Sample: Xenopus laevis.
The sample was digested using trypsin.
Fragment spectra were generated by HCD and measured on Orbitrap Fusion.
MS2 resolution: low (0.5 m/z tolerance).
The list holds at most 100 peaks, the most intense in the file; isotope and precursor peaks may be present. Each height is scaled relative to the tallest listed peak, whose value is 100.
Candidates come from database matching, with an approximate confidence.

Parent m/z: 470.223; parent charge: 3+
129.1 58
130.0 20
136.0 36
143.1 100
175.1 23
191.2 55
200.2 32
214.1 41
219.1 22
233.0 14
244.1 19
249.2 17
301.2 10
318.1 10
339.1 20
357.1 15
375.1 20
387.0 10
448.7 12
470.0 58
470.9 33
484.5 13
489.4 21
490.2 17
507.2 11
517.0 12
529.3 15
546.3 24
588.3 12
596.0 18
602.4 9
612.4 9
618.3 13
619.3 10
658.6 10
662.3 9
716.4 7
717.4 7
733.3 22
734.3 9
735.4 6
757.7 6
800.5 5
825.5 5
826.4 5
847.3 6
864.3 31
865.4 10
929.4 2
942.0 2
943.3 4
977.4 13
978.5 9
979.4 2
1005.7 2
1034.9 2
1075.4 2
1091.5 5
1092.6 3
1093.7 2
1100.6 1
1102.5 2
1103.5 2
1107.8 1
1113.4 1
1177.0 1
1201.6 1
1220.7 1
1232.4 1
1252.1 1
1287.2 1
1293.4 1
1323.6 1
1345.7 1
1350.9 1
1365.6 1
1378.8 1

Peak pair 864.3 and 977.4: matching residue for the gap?
Measured gap 113.1 versus residue mass 113.1: a match to leucine or isoleucine (L/I).

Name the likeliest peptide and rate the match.
SMVNLMDKDGNGK (0.99)

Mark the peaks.
129.1 -> y1-H2O | 191.2 -> a2 | 219.1 -> b2 | 318.1 -> y3 or b3 | 339.1 -> b6²⁺ | 357.1 -> y4-H2O | 375.1 -> y4 | 387.0 -> b7-H2O²⁺ | 489.4 -> y9²⁺ | 490.2 -> y5 | 546.3 -> b10²⁺ or y10²⁺ | 596.0 -> y11²⁺ | 618.3 -> y6 | 716.4 -> y7-NH3 | 733.3 -> y7 | 734.3 -> y7+i | 847.3 -> y8-NH3 | 864.3 -> y8 | 865.4 -> y8+i | 977.4 -> y9 | 978.5 -> y9+i

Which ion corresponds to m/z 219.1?
The peak at m/z 219.1 belongs to b2, i.e. the first 2 residues (SM), charge 1+.

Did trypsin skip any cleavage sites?
After K8; 1 in total.

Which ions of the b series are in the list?
b2 and b6.